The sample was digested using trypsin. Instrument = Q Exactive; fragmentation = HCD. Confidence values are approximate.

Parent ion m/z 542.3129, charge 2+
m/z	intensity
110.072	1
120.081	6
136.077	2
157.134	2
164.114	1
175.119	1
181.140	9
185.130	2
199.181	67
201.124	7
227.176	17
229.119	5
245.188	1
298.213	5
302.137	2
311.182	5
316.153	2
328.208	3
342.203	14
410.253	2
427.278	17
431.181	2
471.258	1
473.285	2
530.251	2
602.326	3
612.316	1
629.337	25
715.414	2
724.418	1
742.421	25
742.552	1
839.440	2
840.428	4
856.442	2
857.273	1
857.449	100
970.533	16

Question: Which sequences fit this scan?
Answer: {"IIDISDVFR[+6.0201]": "99%"}

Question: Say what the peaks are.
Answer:
y7+ 857.45
a2+ 199.18
y6+ 742.42
y5+ 629.34
b2+ 227.18
y3+ 427.28
y8+ 970.53
b3+ 342.20
y1+ 181.14
internal-IS 201.12
F immonium 120.08
y2-NH3+ 311.18
internal-ID 229.12
y7-NH3+ 840.43
y2+ 328.21
internal-SDV 302.14
internal-DISD 431.18
y7-H2O+ 839.44
y3-NH3+ 410.25
internal-DIS 316.15
y1-NH3+ 164.11
y5-NH3+ 612.32

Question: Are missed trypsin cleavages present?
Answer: Zero.

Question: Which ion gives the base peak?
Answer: The annotation at m/z 857.449 is y7+, which stands for the last 7 residues (DISDVFR), charge 1+.